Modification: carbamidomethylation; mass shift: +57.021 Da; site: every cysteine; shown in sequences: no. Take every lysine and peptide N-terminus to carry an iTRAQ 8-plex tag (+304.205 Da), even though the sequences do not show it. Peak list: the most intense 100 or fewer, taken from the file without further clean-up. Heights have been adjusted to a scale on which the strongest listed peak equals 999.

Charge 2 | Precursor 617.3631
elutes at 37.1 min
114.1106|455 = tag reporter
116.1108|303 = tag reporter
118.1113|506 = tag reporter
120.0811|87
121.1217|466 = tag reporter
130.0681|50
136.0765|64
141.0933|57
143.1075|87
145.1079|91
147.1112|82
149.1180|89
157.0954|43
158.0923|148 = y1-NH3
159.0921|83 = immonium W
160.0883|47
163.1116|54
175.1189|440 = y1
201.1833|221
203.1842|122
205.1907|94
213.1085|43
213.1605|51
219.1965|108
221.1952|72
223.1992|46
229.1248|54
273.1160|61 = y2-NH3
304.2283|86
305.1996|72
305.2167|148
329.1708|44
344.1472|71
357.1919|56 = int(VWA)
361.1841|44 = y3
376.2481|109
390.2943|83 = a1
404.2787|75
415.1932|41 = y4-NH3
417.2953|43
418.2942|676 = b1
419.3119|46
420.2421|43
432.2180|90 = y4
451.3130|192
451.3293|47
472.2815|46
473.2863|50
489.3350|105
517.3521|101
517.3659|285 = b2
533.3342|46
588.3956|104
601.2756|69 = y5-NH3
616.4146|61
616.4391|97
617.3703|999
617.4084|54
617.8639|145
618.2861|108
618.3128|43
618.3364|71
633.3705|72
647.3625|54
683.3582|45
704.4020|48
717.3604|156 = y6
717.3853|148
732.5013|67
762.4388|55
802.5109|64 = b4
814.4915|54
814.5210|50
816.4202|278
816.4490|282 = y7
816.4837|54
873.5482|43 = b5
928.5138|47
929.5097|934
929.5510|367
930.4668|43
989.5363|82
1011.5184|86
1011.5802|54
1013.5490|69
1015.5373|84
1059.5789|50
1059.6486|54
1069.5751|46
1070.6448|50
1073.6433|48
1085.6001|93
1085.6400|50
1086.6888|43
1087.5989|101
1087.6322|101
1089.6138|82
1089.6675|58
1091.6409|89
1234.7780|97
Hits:
- LVVWAADR (prob. 95%)
Modifications: only the fixed ones | Chemical formula: C50[13C]7H92N15[15N]O14 | Calculated mass: 1232.7184 Da | Precursor error: -5.5 ppm | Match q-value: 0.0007 | Neutral mass: 1232.712 Da | Stretches of unproven order: V3-W4, A6-D7

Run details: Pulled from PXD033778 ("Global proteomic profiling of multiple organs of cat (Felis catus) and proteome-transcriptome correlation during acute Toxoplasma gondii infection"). The sample was obtained from Felis catus. The sample: time: 7 days post-infection. Protease used: trypsin. For these measurements the instrument was TripleTOF 5600.